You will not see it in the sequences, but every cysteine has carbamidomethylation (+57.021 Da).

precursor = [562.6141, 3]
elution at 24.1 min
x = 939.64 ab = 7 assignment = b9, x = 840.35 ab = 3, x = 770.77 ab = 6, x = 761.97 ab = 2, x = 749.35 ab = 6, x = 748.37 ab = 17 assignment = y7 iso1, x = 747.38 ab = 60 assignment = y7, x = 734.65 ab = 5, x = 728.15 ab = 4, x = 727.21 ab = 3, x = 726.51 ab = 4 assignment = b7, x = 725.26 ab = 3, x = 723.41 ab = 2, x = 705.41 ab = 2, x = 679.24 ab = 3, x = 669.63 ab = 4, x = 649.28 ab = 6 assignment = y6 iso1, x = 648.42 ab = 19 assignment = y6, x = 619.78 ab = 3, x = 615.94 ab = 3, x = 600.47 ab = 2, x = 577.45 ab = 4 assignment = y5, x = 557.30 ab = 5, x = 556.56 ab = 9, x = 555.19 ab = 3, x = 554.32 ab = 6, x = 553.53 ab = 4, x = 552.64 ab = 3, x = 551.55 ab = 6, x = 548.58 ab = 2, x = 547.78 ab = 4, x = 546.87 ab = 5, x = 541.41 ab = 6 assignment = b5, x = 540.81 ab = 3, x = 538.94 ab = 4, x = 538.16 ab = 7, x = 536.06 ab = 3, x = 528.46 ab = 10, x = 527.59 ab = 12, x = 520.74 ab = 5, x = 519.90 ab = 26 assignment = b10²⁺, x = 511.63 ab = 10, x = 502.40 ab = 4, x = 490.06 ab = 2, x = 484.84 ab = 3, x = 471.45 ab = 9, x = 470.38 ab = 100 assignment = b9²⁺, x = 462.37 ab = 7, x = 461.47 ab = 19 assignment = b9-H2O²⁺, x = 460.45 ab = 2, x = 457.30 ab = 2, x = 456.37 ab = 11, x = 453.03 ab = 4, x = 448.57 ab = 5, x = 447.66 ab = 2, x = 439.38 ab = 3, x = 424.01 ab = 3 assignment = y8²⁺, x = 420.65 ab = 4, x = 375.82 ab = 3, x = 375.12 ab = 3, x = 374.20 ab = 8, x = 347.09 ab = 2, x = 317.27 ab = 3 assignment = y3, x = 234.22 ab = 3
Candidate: SHSTQANNVVAEMGLK
Confidence in the match: 0.99
Intensity explained: 54%
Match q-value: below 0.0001

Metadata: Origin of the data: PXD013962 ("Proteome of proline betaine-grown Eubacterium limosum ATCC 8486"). The sample originates from Eubacterium limosum. Recorded for this sample: strain: ATCC 8486; material: cells; medium: defined medium with 50 mM proline betaine; treatment: growth substrate proline betaine. Proteins were proteolysed with trypsin. Acquisition instrument: Orbitrap Fusion. MS2 resolution: low (0.5 m/z tolerance).